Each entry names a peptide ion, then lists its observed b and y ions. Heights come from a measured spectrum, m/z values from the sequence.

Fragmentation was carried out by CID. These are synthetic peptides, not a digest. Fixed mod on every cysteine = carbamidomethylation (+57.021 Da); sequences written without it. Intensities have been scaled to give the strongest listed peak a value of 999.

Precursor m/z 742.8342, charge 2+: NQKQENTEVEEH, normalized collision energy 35
285.119 123 y2
371.204 184 b3
414.162 77 y3
499.262 400 b4
557.736 123 y9 2+
600.778 61 b10 2+
621.784 215 y10 2+
628.305 353 b5
642.273 323 y5
665.299 999 b11 2+
685.813 123 y11 2+
742.348 154 b6
743.321 184 y6
857.364 784 y7
972.438 61 b8
986.406 676 y8
1071.506 200 b9
1114.465 446 y9
1200.549 138 b10
1242.560 277 y10
1329.592 599 b11

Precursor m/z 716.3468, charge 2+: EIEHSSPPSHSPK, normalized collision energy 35
244.166 170 y2
331.198 90 y3
372.177 20 b3
462.233 10 y9 2+
468.257 20 y4
509.235 160 b4
530.762 320 y10 2+
551.252 40 b10 2+
555.289 10 y5
595.283 490 y11 2+
596.267 200 b5
643.294 160 b12 2+
652.341 190 y6
683.299 400 b6
749.394 999 y7
836.426 729 y8
877.405 10 b8
923.458 689 y9
1060.517 140 y10
1101.496 100 b10
1188.528 140 b11
1189.560 90 y11

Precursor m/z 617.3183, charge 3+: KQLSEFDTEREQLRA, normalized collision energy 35
370.245 10 b3
386.725 40 y6 2+
457.277 10 b4
487.299 20 y4
501.770 270 y8 2+
559.283 30 y9 2+
586.320 20 b5
632.818 150 y10 2+
697.339 60 y11 2+
740.855 330 y12 2+
772.442 10 y6
797.397 899 y13 2+
848.415 70 b7
861.426 999 y14 2+

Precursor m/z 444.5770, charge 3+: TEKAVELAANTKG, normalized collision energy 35
204.134 20 y2
215.618 10 b4 2+
231.098 50 b2
245.635 80 y5 2+
281.153 220 y6 2+
305.182 50 y3
329.674 190 b6 2+
337.695 330 y7 2+
359.193 50 b3
386.216 719 b7 2+
402.217 60 y8 2+
419.225 999 y4
421.735 869 b8 2+
430.230 120 b4
457.253 80 b9 2+
487.269 20 y10 2+
490.262 929 y5
514.275 80 b10 2+
529.298 110 b5
551.317 130 y11 2+
561.299 579 y6
564.798 90 b11 2+
615.838 20 y12 2+
628.846 300 b12 2+
658.341 290 b6
674.383 150 y7
771.425 220 b7
842.462 60 b8

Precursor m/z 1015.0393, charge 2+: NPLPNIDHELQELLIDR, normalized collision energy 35
325.187 30 b3
403.230 20 y3
516.314 20 y4
629.398 40 y5
633.346 20 y10 2+
649.367 20 b6
747.402 20 y12 2+
758.441 30 y6
764.394 30 b7
804.423 20 y13 2+
852.949 999 y14 2+
886.499 40 y7
901.453 30 b8
909.491 490 y15 2+
958.018 180 y16 2+
999.583 50 y8
1030.495 20 b9
1128.626 60 y9
1143.579 20 b10
1265.685 180 y10
1271.638 20 b11
1380.712 120 y11
1400.680 30 b12
1493.796 20 y12
1513.765 20 b13
1607.839 20 y13
1626.849 20 b14
1704.891 330 y14
1739.933 10 b15
1817.976 10 y15
1854.960 40 b16

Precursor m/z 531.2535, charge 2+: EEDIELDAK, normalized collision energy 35
218.150 50 y2
259.092 20 b2
333.177 190 y3
402.211 30 y7 2+
446.261 340 y4
487.203 20 b4
575.304 999 y5
688.388 60 y6
803.415 100 y7
844.357 20 b7

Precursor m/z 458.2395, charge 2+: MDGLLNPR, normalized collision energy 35
175.119 20 y1
247.075 230 b2
272.172 290 y2
304.096 110 b3
335.206 10 y6 2+
386.215 539 y3
392.719 20 y7 2+
417.180 290 b4
499.299 999 y4
530.264 170 b5
612.383 50 y5
644.307 100 b6
669.404 500 y6
784.431 220 y7

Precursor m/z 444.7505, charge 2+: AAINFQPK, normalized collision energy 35
143.081 70 b2
244.166 260 y2
256.166 150 b3
370.208 110 b4
372.224 130 y3
373.713 999 y6 2+
409.232 310 y7 2+
517.277 70 b5
519.293 300 y4
633.336 699 y5
645.336 170 b6
746.420 400 y6
817.457 20 y7